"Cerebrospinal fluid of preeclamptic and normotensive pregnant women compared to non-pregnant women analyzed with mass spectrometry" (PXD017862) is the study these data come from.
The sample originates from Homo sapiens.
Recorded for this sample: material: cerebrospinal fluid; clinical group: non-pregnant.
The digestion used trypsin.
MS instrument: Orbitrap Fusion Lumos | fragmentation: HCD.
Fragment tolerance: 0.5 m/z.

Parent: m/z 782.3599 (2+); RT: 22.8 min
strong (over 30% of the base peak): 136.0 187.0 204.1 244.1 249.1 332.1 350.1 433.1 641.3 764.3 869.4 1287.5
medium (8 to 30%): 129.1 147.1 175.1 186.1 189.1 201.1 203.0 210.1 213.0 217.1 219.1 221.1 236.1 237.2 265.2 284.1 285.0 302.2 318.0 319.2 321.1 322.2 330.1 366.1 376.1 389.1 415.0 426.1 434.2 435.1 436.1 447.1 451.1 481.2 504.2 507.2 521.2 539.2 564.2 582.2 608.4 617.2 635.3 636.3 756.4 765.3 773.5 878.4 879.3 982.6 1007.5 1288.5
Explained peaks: 147.1 is y1 +K | 204.1 is y2 +G | 447.1 is y4 +KD | 504.2 is y5 +G | 641.3 is y6 +H | 756.4 is y7 +D | 869.4 is y8 +L | 982.6 is y9 +I | 217.1 is b2 +SE | 332.1 is b3 +D | 582.2 is b5 +CF | 129.1 is y1-H2O | 186.1 is y2-H2O | 564.2 is b5-H2O | 189.1 is a2 | 435.1 is b4 or y8++ | 773.5 is parent-H2O++
Top hit: SEDCFILDHGKDGK - 0.99
Modifications: none
Mass error: +1.1 ppm
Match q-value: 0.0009
Order taken from the database: S1-E2, C4-F5, K11-D12